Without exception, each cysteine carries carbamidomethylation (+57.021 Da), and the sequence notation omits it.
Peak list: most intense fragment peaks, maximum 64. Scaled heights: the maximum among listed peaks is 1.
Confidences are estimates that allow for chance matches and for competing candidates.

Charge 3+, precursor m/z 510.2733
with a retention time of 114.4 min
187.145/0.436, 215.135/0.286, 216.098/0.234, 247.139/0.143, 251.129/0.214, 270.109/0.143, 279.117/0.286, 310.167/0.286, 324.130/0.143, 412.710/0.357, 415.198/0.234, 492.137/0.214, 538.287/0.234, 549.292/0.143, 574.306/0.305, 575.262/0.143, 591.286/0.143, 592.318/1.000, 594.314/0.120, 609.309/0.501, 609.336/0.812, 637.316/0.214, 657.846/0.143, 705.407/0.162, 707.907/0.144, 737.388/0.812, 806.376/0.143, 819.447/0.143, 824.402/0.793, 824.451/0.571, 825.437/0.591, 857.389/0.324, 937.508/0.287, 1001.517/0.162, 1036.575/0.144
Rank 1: TIMFVISQAEVYK
Conf.: 0.99
Modified residues: none; Formula: C71H113N15O20S; Matched intensity: 57%; Protein match: Nascent polypeptide-associated complex alpha polypeptide (D915_008315, A0A4E0RXX0); Species: Fasciola hepatica; Measured neutral mass: 1527.798 Da
Fragment assignments: 538.287 = y4, 609.336 = y5, 737.388 = y6, 824.402 = y7, 412.710 = y7^2, 937.508 = y8, 1036.575 = y9, 657.846 = y11^2, 215.135 = b2, 592.318 = b5, 705.407 = b6, 574.306 = b5-H2O, 187.145 = a2, 216.098 = SQ internal, 279.117 = MF internal

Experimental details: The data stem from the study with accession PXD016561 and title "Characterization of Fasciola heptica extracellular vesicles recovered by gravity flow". Organism(s): Fasciola hepatica. The study characterises the protein cargo of extracellular vesicles released in vitro by adult Fasciola hepatica and isolated by a gravity flow dialysis method, comparing it with vesicles from differential centrifugation, and tests their immunomodulatory effects on murine dendritic cells. The deposited data are a shotgun proteomics identification of the gravity-flow vesicles. The sample: material: extracellular vesicles from excretory-secretory products; time: adult stage, 5 h culture; extract: gravity flow dialysis isolation. Enzymatic digestion was performed using trypsin.